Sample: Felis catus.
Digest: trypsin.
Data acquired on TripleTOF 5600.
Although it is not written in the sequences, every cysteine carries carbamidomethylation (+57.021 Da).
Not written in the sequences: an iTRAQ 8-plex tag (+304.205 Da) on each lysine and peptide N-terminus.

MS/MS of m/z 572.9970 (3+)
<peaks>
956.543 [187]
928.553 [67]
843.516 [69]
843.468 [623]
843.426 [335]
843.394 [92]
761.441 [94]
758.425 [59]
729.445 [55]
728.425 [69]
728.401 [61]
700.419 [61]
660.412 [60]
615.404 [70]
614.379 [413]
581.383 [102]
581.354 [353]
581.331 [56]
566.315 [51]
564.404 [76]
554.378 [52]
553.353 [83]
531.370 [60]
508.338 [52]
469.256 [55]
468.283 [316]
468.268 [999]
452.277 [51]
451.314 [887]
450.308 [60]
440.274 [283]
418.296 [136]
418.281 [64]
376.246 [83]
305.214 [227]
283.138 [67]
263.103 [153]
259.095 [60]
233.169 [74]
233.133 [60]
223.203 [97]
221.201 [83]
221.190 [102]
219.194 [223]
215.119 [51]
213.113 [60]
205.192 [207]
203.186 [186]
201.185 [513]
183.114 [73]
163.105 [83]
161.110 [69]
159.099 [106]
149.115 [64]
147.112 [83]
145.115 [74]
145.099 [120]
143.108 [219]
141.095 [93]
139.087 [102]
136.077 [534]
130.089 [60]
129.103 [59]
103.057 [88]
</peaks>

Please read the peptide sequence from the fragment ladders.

The precursor appears at m/z 572.9970 with charge 3+; its neutral mass is 1715.969 Da.

y ladder from the C-terminus, baseline water + proton = 19.018:
y1 451.314: +432.296 = K(+304.21)
y2 614.379: +163.065 = Y
y3 761.441: +147.062 = F
How far from the last y ion to MH+? 955.54 = a gap of unknown composition

b ladder, starting at 1.007 for a proton, read from the N-terminus:
b1 468.283: +467.276 = Y with the terminal +304.21
b2 581.354: +113.071 = L/I
b3 728.425: +147.071 = F
b4 843.468: +115.043 = D
b5 956.543: +113.075 = L/I
End of the b ladder to MH+ - H2O: 742.42 = a gap of unknown composition

The peptide YIFDLFYK is the match, with a theoretical mass of 1715.975 Da. The steps do not tell L from I, so the letters chosen there are not shown by the ladders.

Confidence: 0.99
Fragment assignments: immonium Y (136.08), tag ion (305.21), a1 (440.27), y1 (451.31), b1 (468.28), b2 (581.35), y2 (614.38), b3 (728.43), y3 (761.44), b4 (843.47), b5 (956.54)